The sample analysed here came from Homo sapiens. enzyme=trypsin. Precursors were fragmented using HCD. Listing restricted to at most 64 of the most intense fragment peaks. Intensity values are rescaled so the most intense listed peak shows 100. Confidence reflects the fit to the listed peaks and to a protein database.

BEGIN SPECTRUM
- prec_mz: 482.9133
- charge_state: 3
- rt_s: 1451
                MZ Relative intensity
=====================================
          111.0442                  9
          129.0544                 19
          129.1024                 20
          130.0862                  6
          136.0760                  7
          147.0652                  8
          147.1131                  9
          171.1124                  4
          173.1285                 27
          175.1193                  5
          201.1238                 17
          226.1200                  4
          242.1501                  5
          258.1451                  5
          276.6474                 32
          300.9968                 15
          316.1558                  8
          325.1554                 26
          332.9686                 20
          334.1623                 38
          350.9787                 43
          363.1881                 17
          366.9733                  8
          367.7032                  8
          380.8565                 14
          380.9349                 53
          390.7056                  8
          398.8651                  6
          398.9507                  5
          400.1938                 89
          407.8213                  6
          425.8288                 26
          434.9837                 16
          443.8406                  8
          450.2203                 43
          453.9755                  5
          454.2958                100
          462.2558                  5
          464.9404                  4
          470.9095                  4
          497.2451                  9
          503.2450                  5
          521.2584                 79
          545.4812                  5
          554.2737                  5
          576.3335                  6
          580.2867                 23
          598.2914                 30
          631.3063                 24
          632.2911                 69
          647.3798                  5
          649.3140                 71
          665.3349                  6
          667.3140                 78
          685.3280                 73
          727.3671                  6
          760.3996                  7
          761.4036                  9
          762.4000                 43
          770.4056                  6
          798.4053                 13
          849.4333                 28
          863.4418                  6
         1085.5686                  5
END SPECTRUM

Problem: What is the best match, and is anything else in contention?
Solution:
1) ARGDPTSLQASSEK (99%)

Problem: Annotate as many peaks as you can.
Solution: 147.1131 -> y1; 363.1881 -> y3; 450.2203 -> y4; 521.2584 -> y5; 649.3140 -> y6; 762.4000 -> y7; 849.4333 -> y8; 400.1938 -> b4; 497.2451 -> b5; 598.2914 -> b6; 685.3280 -> b7; 798.4053 -> b8; 129.1024 -> y1-H2O; 130.0862 -> y1-NH3; 258.1451 -> y2-H2O; 503.2450 -> y5-H2O; 631.3063 -> y6-H2O; 632.2911 -> y6-NH3; 316.1558 -> y6-H2O^2+; 580.2867 -> b6-H2O; 667.3140 -> b7-H2O; 334.1623 -> b7-H2O^2+; 390.7056 -> b8-H2O^2+; 173.1285 -> int SL-CO; 201.1238 -> int SL; 242.1501 -> int LQ

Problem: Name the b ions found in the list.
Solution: b4, b5, b6, b7 and b8.

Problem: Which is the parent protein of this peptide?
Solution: Myocyte-specific enhancer factor 2B (MEF2B, Q02080), residues 349 to 362.

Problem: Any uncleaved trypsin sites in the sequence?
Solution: Cleavage was missed after R2, for a total of 1.